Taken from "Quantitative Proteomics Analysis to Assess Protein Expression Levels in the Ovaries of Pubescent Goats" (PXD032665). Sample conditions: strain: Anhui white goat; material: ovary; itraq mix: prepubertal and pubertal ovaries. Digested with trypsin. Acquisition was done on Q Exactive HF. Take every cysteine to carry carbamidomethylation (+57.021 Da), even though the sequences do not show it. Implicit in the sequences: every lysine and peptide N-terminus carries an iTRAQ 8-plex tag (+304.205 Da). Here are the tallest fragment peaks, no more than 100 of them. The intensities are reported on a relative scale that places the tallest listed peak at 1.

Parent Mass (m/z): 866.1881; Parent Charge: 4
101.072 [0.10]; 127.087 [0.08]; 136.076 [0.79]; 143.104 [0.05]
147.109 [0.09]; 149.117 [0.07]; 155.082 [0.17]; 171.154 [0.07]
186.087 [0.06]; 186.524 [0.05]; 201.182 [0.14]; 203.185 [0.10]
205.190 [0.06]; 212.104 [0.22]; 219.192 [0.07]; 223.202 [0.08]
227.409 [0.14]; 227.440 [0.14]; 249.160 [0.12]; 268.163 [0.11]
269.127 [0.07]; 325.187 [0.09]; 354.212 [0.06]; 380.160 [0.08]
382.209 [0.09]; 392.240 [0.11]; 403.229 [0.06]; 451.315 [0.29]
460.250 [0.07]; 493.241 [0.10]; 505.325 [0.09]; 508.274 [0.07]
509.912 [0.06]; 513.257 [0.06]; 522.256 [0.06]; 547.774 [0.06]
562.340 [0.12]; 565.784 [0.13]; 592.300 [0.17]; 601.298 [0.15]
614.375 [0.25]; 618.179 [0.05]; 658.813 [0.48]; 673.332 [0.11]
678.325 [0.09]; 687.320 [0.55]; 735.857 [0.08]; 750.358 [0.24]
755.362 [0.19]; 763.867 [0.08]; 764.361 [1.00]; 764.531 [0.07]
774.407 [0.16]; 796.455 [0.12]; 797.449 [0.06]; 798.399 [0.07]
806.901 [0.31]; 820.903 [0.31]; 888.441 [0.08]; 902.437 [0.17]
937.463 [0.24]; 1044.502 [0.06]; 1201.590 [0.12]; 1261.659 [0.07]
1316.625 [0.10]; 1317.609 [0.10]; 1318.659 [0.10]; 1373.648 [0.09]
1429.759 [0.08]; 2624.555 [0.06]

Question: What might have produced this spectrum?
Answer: SLGPHSCSAN(deam)GPGLYLVQGPNLYCYK
Reliability: very strong, 99%

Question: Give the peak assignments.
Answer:
y_1 451.315
y_2 614.375
y_3 774.407
y_4 937.463
y_7 1261.659
y_8 1318.659
b_1 392.240
b_2 505.325
b_3 562.340
b_5 796.455
b_7++ 522.256
b_8++ 565.784
b_9 1201.590
b_9++ 601.298
b_10 1316.625
b_10++ 658.813
b_11 1373.648
b_11++ 687.320
b_12++ 735.857
b_13++ 764.361
b_14++ 820.903
b_15++ 902.437
b_7-H2O++ 513.257
b_9-H2O++ 592.300
b_11-H2O++ 678.325
b_13-H2O++ 755.362
internal GP-CO 127.087
internal GP 155.082
internal QG 186.087
internal PN 212.104
internal LGP 268.163
internal PNL 325.187
internal VQGP 382.209
imm(Q) 101.072
imm(Y) 136.076

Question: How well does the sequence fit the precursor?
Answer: The mass error is -3.9 ppm, as the calculated m/z is 866.1915.